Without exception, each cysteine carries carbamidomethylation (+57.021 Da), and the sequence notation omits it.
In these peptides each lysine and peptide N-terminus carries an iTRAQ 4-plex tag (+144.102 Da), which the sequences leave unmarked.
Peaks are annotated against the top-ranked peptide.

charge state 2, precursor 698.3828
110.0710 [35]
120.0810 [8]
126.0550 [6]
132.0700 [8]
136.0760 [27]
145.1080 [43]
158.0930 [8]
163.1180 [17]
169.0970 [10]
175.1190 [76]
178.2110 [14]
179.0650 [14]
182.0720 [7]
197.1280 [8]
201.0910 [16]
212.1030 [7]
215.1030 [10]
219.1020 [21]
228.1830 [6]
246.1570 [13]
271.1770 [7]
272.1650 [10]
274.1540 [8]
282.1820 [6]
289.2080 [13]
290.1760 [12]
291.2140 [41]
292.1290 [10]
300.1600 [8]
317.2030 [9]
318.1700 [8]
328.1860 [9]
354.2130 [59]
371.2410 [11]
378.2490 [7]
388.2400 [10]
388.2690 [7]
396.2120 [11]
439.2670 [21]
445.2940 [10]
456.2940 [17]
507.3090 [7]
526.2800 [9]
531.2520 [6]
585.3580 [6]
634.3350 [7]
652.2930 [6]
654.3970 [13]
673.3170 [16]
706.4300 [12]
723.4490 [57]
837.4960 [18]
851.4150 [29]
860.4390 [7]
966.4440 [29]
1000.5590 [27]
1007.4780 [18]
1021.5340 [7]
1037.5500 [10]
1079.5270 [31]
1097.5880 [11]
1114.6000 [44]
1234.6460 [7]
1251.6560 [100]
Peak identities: y1 = 175.1190, y7 = 723.4490, y10 = 1114.6000, tag ion = 145.1080, imm(H) = 110.0710, y9 = 1000.5590, imm(Y) = 136.0760, y4-NH3 = 439.2670, y8 = 837.4960, y4 = 456.2940, b4 = 673.3170, y7-NH3 = 706.4300, b2 = 396.2120, y1-NH3 = 158.0930, y2-NH3 = 271.1770, internal LPA = 282.1820
Rank 1: HNYNPGLPALR
Certainty: confident
PTMs: only the fixed ones
Molecular formula: C60[13C]3H98N19[15N]O16
Calculated monoisotopic mass: 1394.7541 Da
Precursor mass error: -2.2 ppm
Cleavages seen: 6 of 10
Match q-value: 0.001
Protein: Cilia- and flagella-associated protein 107 (Cfap107, Q4KKZ1)
Position in protein: 107-117
Organism: Mus musculus
Order not fixed by the main ion series: P5-L7, P8-L10

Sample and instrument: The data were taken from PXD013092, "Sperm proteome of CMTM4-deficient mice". Sample from Mus musculus. Conditions of this sample: material: sperm; itraq mix: Cmtm4 knockout and wild type. Digestion was done with trypsin. Instrument = Q Exactive.